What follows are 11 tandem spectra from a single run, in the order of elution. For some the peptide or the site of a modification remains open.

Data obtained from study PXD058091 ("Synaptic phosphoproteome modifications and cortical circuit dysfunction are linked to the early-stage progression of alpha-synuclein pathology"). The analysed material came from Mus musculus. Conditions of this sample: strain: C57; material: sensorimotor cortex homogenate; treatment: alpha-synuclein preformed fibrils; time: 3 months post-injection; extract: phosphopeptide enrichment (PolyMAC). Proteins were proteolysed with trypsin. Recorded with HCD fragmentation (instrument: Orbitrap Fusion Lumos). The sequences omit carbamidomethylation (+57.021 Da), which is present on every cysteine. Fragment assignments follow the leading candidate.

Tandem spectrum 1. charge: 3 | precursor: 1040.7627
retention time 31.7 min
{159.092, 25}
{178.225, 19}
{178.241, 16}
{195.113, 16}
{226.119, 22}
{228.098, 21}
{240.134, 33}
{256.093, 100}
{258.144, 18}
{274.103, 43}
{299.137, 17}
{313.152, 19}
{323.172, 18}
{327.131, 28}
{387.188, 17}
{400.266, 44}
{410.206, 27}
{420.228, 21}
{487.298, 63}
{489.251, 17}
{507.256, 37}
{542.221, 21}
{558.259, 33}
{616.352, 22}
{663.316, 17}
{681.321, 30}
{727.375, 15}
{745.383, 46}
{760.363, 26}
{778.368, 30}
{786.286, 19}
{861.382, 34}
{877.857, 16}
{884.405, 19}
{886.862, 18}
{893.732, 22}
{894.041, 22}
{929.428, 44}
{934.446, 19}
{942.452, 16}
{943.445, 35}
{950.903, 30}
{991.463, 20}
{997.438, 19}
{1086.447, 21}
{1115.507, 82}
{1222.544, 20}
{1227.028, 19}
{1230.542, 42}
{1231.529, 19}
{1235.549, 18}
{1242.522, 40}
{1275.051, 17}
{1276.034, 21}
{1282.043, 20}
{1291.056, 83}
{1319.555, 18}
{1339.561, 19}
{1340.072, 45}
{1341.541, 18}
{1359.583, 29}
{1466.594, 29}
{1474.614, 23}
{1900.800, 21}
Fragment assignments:
400.266: y3
487.298: y4
745.383: y6
1474.614: y27++
274.103: b3
727.375: y6-H2O
929.428: y8-H3PO4
1115.507: y9-H3PO4
558.259: y9-H3PO4++
1230.542: y10-H3PO4
1359.583: y11-H3PO4
1900.800: y17-H3PO4
950.903: y17-H3PO4++
1242.522: y23-H3PO4++
1291.056: y24-H3PO4++
256.093: b3-H2O
327.131: b4-H2O
195.113: internal PP
226.119: internal PQ
299.137: internal PGSG
313.152: internal PQS
323.172: internal PPQ
410.206: internal PPQS
507.256: internal PPPQS
542.221: internal PGSGQD
159.092: imm(W)
Proposed peptides:
* DGTAPPPQSPSSPGSGQDEDWS(ph)DEESPRK | probable
PTMs: phosphorylation on S22
Elemental formula: C125H187N36O56P
Error: +1.1 ppm
Matched intensity: 54%
Cleavages seen: 5 of 28
Protein: Protein kinase C and casein kinase II substrate protein 3 (Pacsin3, Q99JB8)
Location: 333-361

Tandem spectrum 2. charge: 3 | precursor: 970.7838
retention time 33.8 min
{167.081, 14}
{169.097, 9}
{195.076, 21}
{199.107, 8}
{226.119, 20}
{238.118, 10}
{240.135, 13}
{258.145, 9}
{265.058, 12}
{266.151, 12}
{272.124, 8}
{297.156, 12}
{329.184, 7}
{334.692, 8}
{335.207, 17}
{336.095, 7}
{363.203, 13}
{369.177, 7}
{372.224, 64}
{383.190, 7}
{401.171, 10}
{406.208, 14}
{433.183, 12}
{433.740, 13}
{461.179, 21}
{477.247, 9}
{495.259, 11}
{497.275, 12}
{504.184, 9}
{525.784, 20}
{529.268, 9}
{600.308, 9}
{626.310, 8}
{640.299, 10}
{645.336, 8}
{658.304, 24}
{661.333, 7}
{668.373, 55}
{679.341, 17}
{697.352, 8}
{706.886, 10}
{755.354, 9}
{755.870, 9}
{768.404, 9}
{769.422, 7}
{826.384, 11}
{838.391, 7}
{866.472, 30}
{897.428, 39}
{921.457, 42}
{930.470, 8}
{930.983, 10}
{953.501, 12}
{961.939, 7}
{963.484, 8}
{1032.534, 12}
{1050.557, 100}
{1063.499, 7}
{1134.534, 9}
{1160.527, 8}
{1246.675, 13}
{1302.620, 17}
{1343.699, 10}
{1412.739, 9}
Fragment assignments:
372.224: y3
668.373: y6
334.692: y6++
769.422: y7
866.472: y8
433.740: y8++
953.501: y9
477.247: y9++
1050.557: y10
525.784: y10++
1246.675: y12
755.870: y14++
272.124: b3
401.171: b4
529.268: b5
658.304: b6
755.354: b7
826.384: b8
897.428: b9
258.145: y2-NH3
1032.534: y10-H2O
1412.739: y14-H3PO4
706.886: y14-H3PO4++
640.299: b6-H2O
369.177: b7-H2O++
1134.534: b12-H3PO4
1302.620: b14-H3PO4
169.097: internal PA
199.107: internal PT
226.119: internal QP
240.135: internal PAA
265.058: internal S(ph)P
266.151: internal PAP
297.156: internal PAQ
336.095: internal PAS(ph)
383.190: internal PSPT
461.179: internal PS(ph)PV
495.259: internal PTPAQ
504.184: internal PAS(ph)PA
Proposed peptides:
* AAEEKEPAAPAS(ph)PAPS(ph)PVPSPTPAQPQK | confident
PTMs: phosphorylation on S12 and phosphorylation on S16
Elemental formula: C121H194N32O47P2
Error: +1.6 ppm
Matched intensity: 70%
Cleavages seen: 15 of 27
Protein: MAP7 domain-containing protein 1 (Map7d1, A2AJI0)
Location: 533-560

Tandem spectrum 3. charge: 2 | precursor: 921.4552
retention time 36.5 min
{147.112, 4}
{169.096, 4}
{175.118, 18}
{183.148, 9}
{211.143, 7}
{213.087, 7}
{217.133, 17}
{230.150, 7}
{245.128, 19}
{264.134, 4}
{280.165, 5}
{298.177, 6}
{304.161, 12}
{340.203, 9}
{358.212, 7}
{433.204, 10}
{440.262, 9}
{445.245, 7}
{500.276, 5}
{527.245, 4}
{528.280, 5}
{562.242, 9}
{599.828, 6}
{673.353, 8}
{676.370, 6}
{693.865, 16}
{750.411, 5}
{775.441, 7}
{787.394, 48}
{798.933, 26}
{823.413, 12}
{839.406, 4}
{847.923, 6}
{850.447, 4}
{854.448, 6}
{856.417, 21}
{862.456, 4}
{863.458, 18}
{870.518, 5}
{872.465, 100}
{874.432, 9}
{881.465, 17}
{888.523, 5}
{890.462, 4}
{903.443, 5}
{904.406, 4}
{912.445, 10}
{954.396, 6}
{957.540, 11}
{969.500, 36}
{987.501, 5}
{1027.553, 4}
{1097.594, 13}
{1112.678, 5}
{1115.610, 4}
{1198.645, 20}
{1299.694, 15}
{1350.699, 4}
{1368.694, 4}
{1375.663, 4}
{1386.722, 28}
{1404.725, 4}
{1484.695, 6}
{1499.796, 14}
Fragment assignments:
175.118: y1
304.161: y2
433.204: y3
562.242: y4
787.394: y6
954.396: y7
1484.695: y12
847.923: y14++
245.128: b2
358.212: b3
445.245: b4
775.441: b7
888.523: b8
856.417: y7-H3PO4
969.500: y8-H3PO4
1097.594: y9-H3PO4
1198.645: y10-H3PO4
599.828: y10-H3PO4++
1299.694: y11-H3PO4
1386.722: y12-H3PO4
693.865: y12-H3PO4++
1499.796: y13-H3PO4
750.411: y13-H3PO4++
798.933: y14-H3PO4++
839.406: y14-NH3++
340.203: b3-H2O
528.280: b5-H2O
870.518: b8-H2O
957.540: b9-H3PO4
217.133: a2
872.465: parent-H3PO4++
912.445: parent-H2O++
183.148: internal PI-CO
211.143: internal PI
230.150: internal TK
280.165: internal PIS-H2O
298.177: internal PIS
Proposed peptides:
* FPISTTKIS(ph)PKEEER | confident
PTMs: phosphorylation on S9
Elemental formula: C78H129N20O29P
Error: -0.7 ppm
Matched intensity: 77%
Cleavages seen: 11 of 14
Protein: Protein phosphatase 1 regulatory subunit 12A (Ppp1r12a, Q9DBR7)
Location: 414-428

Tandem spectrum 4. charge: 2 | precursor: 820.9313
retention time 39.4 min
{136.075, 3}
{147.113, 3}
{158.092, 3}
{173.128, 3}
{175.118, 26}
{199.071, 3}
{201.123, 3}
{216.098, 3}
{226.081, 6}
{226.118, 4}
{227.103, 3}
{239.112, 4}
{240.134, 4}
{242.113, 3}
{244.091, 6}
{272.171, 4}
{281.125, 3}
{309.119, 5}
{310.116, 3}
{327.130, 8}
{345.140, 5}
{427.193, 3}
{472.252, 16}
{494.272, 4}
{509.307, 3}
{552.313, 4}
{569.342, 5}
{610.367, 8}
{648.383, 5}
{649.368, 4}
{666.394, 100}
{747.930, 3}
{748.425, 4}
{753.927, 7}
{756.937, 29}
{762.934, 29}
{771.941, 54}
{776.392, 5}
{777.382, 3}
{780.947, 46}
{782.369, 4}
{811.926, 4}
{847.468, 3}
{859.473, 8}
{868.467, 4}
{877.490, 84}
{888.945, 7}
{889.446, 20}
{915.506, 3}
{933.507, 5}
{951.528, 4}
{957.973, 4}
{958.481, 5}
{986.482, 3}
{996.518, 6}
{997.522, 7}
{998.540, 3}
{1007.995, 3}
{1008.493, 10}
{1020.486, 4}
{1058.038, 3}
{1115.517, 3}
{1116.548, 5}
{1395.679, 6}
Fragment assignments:
175.118: y1
569.342: y5
666.394: y6
610.367: b6
158.092: y1-NH3
552.313: y5-NH3
648.383: y6-H2O
649.368: y6-NH3
933.507: y9-H3PO4
877.490: b9-H3PO4
771.941: parent-H3PO4++
811.926: parent-H2O++
173.128: internal SL-CO
201.123: internal SL
242.113: internal PGS
Proposed peptides:
* VPGSLRPST(ph)PPPLSR | likely
* VPGSLRPS(ph)TPPPLSR | unlikely
Localization is not certain.

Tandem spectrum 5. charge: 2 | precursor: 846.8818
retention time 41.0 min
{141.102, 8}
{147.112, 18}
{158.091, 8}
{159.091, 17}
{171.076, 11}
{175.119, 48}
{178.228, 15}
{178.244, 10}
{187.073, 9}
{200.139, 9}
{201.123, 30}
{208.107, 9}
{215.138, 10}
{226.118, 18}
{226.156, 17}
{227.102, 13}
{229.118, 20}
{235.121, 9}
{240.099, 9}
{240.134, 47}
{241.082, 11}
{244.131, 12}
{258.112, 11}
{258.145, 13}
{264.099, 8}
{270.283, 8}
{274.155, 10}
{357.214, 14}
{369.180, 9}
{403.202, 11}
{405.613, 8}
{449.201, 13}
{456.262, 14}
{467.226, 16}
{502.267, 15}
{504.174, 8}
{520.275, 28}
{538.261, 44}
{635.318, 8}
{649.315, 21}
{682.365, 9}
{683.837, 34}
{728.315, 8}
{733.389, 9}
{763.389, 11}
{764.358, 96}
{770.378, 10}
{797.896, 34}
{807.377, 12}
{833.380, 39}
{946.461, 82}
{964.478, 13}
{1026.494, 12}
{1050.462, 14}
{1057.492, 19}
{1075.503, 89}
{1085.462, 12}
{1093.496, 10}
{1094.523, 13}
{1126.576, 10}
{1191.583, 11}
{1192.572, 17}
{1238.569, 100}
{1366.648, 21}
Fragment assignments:
175.119: y1
467.226: y3
538.261: y4
764.358: y6
229.118: b2
357.214: b3
520.275: b4
649.315: b5
158.091: y1-NH3
833.380: y7-H3PO4
946.461: y8-H3PO4
1075.503: y9-H3PO4
1238.569: y10-H3PO4
1366.648: y11-H3PO4
683.837: y11-H3PO4++
502.267: b4-H2O
201.123: a2
797.896: parent-H3PO4++
227.102: internal PE
240.134: internal EK-H2O
258.145: internal EK
Proposed peptides:
* VEKYEIS(ph)PEAYER | confident
PTMs: phosphorylation on S7
Elemental formula: C72H110N17O28P
Error: +2.8 ppm
Matched intensity: 62%
Cleavages seen: 8 of 12
Protein: Tubulin-folding cofactor B (Tbcb, Q9D1E6)
Location: 104-116

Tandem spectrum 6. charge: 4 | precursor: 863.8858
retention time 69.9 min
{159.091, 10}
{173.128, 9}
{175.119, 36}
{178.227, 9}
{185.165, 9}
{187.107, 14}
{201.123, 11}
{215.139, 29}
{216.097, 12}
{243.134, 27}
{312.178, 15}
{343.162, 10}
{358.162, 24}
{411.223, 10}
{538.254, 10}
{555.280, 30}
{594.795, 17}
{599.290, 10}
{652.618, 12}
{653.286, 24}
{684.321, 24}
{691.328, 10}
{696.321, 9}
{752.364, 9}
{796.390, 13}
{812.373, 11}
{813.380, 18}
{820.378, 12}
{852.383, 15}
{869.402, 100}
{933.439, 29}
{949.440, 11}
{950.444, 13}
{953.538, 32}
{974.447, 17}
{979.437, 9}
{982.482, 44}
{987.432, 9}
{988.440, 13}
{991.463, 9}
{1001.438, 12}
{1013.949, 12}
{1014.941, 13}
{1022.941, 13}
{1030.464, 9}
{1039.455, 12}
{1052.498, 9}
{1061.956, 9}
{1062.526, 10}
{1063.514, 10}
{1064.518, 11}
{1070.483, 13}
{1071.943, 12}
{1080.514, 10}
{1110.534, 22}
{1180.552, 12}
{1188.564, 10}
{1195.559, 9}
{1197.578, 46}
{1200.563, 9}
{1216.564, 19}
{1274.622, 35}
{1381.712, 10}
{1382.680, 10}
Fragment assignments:
175.119: y1
312.178: y2
555.280: y4
684.321: y5
812.373: y6
869.402: y7
982.482: y8
1110.534: y9
1197.578: y10
599.290: y10++
1381.712: y12
243.134: b2
358.162: b3
796.390: b7
933.439: b8
1216.564: b10
1071.943: b18++
538.254: y4-NH3
852.383: y7-NH3
1180.552: y10-NH3
987.432: b17-H3PO4++
1022.941: b18-H3PO4++
215.139: a2
173.128: internal VT-CO
201.123: internal VT
216.097: internal SQ
159.091: imm(W)
Proposed peptides:
* LEDVTTHHPWPCS(ph)TSQDALSQLGQEGWHR | unlikely
* LEDVTTHHPWPCSTS(ph)QDALSQLGQEGWHR | unlikely
* LEDVTTHHPWPCST(ph)SQDALSQLGQEGWHR | unlikely
* LEDVT(ph)THHPWPCSTSQDALSQLGQEGWHR | unlikely
Localization is not certain.
Protein: Rho GTPase-activating protein 23 (Arhgap23, Q69ZH9)
Location: 320-348

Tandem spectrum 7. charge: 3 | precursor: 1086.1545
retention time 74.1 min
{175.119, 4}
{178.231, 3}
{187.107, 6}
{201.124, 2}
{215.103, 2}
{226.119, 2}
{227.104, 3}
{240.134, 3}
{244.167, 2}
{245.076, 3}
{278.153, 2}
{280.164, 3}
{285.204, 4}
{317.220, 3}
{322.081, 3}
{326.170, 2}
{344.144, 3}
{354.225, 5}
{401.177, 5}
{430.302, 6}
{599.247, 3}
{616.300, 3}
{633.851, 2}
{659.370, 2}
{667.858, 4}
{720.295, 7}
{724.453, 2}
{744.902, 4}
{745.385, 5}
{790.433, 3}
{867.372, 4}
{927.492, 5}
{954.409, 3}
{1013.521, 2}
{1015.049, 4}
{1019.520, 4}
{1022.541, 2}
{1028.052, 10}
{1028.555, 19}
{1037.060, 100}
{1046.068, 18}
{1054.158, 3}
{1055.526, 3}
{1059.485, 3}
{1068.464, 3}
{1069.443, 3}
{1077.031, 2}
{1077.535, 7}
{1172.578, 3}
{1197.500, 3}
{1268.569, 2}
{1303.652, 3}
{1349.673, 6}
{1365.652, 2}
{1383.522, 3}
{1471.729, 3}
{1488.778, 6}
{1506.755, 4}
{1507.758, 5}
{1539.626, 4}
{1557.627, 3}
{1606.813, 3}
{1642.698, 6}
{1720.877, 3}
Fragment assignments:
317.220: y3
430.302: y4
790.433: y8
927.492: y9
401.177: b3
720.295: b6
867.372: b7
954.409: b8
1197.500: b10
599.247: b10++
1383.522: b12
1557.627: b14
667.858: y13-H3PO4++
1488.778: y15-H3PO4
744.902: y15-H3PO4++
1539.626: b14-H2O
Proposed peptides:
* REDGFDFSNEADSSIPGS(ph)PIQHGSTDLGIK | probable
PTMs: phosphorylation on S18
Elemental formula: C135H207N38O54P
Error: +1.8 ppm
Matched intensity: 18%
Cleavages seen: 11 of 29
Protein: Isoform 2 of Hyccin 2 (Hycc2, Q8C729-2)
Location: 329-358

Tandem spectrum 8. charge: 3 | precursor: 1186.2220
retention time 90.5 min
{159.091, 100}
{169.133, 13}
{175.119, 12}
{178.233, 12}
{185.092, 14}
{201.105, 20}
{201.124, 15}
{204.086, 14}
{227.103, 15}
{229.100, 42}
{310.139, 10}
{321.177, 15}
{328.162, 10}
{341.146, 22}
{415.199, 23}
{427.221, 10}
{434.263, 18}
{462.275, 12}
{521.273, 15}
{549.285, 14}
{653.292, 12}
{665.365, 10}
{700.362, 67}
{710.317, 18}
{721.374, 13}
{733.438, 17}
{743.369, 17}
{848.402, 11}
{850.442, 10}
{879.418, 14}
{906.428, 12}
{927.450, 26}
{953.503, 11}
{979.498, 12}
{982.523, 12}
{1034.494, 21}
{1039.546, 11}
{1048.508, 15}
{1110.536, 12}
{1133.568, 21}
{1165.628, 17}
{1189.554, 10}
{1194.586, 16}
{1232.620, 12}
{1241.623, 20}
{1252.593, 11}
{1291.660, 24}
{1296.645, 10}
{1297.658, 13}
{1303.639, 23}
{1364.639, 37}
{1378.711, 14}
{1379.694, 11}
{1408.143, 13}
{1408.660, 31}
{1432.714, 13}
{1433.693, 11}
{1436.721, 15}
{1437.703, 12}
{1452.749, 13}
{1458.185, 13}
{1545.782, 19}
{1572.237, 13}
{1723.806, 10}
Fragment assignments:
321.177: y3
434.263: y4
549.285: y5
850.442: y8
979.498: y9
1291.660: y12
1378.711: y13
1723.806: y16
1364.639: y25++
1408.143: y26++
415.199: b3
927.450: y17-NH3++
201.124: a2
159.091: imm(W)
Proposed peptides:
* DLWPMVSPEDTQSLSFSEESPSKETSLDISSK | probable
PTMs: none
Elemental formula: C153H238N36O59S
Error: -0.2 ppm
Matched intensity: 29%
Cleavages seen: 11 of 31
Protein: Microtubule-associated protein 1A (Map1a, Q9QYR6)
Location: 1171-1202

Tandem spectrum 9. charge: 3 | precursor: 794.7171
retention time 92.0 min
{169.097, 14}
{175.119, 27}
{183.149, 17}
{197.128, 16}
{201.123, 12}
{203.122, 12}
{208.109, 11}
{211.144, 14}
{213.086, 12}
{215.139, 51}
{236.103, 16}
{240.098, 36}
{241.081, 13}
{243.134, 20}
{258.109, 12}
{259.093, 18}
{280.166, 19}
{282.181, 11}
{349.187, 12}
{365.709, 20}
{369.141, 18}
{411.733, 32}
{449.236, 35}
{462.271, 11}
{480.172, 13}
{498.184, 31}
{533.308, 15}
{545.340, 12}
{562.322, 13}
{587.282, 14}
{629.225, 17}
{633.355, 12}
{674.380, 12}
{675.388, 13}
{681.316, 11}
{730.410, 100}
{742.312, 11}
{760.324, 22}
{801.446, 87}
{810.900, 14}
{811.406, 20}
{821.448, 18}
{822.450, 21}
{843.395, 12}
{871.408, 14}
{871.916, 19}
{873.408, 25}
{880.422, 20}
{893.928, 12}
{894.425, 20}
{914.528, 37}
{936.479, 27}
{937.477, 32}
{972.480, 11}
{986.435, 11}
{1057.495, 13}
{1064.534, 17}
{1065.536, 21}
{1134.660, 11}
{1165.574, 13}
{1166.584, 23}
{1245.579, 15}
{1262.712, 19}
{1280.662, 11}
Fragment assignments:
449.236: y4
562.322: y5
633.355: y6
730.410: y7
365.709: y7++
801.446: y8
914.528: y9
258.109: b2
760.324: b6
873.408: b7
240.098: b2-H2O
241.081: b2-NH3
369.141: b3-H2O
498.184: b4-H2O
629.225: b5-H2O
742.312: b6-H2O
986.435: b8-H2O
282.181: internal IAP
Proposed peptides:
* EQEEMLLMSS(ph)PLIAPAITNSK | likely
* EQEEMLLMS(ph)SPLIAPAITNSK | unlikely
Localization is not certain.
Protein: G protein-activated inward rectifier potassium channel 1 (Kcnj3, P63250)
Location: 360-380

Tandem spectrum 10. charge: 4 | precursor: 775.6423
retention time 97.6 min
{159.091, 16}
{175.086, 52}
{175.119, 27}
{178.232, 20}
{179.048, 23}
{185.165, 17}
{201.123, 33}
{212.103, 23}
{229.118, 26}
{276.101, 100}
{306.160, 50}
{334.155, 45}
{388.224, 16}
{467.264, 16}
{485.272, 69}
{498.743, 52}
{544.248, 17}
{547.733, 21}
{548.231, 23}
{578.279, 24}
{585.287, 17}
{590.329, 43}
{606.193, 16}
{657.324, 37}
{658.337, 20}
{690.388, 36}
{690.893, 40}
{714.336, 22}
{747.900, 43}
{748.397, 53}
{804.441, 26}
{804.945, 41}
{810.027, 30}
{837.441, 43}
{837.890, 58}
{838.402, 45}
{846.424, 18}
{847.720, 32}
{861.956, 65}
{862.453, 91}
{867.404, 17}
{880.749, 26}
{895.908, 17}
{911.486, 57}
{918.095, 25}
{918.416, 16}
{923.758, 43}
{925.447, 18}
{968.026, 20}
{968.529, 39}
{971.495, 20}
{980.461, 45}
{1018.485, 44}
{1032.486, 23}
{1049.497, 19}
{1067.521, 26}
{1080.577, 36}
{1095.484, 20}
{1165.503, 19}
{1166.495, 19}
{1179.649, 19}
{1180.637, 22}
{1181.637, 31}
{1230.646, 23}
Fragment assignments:
388.224: y4
485.272: y5
837.441: y9
1080.577: y11
1179.649: y12
590.329: y12++
690.388: y14++
747.900: y15++
804.441: y16++
861.956: y17++
911.486: y18++
968.026: y19++
1165.503: b11
467.264: y5-H2O
544.248: b5-H3PO4
657.324: b6-H3PO4
714.336: b7-H3PO4
925.447: b9-H3PO4
1067.521: b11-H3PO4
690.893: y14++ isotope
748.397: y15++ isotope
804.945: y16++ isotope
862.453: y17++ isotope
968.529: y19++ isotope
Proposed peptides:
* T(ph)PESFLGPNAALVDLDSLVSRPGPTPPGSK | probable
* TPES(ph)FLGPNAALVDLDSLVSRPGPTPPGSK | unlikely
Localization is not certain.
PTMs: phosphorylation on T1
Elemental formula: C134H216N35O47P
Error: +2.4 ppm
Matched intensity: 43%
Cleavages seen: 11 of 29
Protein: Epsin-1 (Epn1, Q80VP1)
Location: 469-498

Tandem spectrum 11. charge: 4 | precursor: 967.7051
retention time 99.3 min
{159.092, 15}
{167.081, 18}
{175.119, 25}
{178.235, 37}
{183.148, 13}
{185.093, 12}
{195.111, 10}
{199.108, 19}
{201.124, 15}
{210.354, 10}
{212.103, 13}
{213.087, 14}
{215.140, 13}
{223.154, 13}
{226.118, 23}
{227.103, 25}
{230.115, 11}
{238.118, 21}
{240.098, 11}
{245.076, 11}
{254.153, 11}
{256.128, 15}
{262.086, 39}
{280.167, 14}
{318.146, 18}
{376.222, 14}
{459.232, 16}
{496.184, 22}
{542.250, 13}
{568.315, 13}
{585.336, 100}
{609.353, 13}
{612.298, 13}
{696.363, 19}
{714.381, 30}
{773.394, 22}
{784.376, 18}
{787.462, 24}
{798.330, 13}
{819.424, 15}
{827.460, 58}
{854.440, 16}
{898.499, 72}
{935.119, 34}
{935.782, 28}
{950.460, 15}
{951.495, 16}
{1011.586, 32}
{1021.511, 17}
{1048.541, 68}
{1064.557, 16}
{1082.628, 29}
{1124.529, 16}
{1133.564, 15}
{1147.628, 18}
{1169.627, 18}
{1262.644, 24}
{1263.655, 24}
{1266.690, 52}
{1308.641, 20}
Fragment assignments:
175.119: y1
585.336: y5
714.381: y6
827.460: y7
898.499: y8
1011.586: y9
1082.628: y10
1266.690: y12
951.495: y17++
262.086: b2
496.184: b4
568.315: y5-NH3
696.363: y6-H2O
238.118: internal SPA-H2O
256.128: internal SPA
Proposed peptides:
* TCFSPAS(ph)DGSDFTFLRPLS(ph)VQQPSALALEPEALR | unlikely
* TCFSPAS(ph)DGS(ph)DFTFLRPLSVQQPSALALEPEALR | unlikely
* TCFSPASDGS(ph)DFTFLRPLS(ph)VQQPSALALEPEALR | unlikely
* TCFS(ph)PASDGSDFTFLRPLS(ph)VQQPSALALEPEALR | unlikely
Localization is not certain.